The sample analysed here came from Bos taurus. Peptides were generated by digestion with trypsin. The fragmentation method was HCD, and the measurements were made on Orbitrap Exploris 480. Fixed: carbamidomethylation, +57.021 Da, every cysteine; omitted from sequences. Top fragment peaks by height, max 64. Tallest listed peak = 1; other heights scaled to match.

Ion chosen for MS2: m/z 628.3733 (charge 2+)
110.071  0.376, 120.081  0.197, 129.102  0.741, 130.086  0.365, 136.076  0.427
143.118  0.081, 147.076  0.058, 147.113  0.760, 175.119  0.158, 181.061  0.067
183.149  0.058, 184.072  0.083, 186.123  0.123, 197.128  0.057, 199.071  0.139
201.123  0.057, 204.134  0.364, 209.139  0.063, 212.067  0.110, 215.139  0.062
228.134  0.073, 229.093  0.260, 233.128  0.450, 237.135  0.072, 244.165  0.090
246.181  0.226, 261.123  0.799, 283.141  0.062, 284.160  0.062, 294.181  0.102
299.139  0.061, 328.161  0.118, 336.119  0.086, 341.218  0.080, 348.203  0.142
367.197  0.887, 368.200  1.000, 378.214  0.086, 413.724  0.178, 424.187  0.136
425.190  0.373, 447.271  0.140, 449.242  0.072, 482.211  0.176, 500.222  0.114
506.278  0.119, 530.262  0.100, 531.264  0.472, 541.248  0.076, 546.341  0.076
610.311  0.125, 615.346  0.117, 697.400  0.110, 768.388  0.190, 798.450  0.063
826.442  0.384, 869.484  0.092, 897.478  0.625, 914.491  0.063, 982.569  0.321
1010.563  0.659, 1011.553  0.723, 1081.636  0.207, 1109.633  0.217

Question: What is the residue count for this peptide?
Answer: Length: 11 residues.

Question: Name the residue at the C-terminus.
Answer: Lysine, i.e. K.

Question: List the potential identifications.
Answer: IRIEANEALVK (prob. 99%)

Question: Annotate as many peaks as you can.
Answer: y1 147.113; y1-H2O 129.102; b9 1010.563; b8 897.478; b7 826.442; y1-NH3 130.086; a9 982.569; y2 246.181; b10 1109.633; a10 1081.636; b7^2+ 413.724; b6 697.400; a8 869.484; b8^2+ 449.242; a7 798.450

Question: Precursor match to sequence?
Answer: Error in ppm: +2.0 (calculated m/z 628.3721).